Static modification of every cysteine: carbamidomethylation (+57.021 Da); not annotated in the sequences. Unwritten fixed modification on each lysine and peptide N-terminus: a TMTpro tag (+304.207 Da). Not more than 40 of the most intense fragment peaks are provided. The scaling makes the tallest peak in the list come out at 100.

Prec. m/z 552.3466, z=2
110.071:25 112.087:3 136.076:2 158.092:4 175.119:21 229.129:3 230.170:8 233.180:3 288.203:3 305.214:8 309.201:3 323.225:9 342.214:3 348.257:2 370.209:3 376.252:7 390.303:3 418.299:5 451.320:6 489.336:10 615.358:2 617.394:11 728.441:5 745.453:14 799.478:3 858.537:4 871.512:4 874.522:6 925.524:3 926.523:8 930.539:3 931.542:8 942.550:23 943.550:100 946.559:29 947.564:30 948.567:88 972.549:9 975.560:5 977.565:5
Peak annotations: 175.119 y1+, 615.358 y5+, 728.441 y6+, 376.252 b1+, 489.336 b2+, 617.394 b3+, 745.453 b4+, 858.537 b5+, 158.092 y1-NH3+, 229.129 y2-NH3+, 342.214 y3-NH3+, 348.257 a1+, 112.087 immonium R-NH3, 305.214 intact tag
Assignment: ALQQLAR (0.99)
Mods: only the fixed ones | Molecular formula: C42[13C]7H87N13[15N]2O13 | Monoisotopic mass: 1102.6783 Da | Error: +0.3 ppm | Share of listed intensity explained: 20% | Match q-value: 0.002 | Source protein: Leucine zipper putative tumor suppressor 1 (Lzts1, Q8CFC9) | Protein positions: 568-574 | Organism: Rattus norvegicus

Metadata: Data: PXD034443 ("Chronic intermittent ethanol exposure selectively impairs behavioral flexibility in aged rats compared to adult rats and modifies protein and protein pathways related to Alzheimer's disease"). Species: Rattus norvegicus. Sample details: material: hippocampus; time: young adult (8 weeks old at start); tmt mix: ethanol gavage and water gavage rats; fraction: 8. Cleaved with trypsin. The peptides were measured on Q Exactive HF.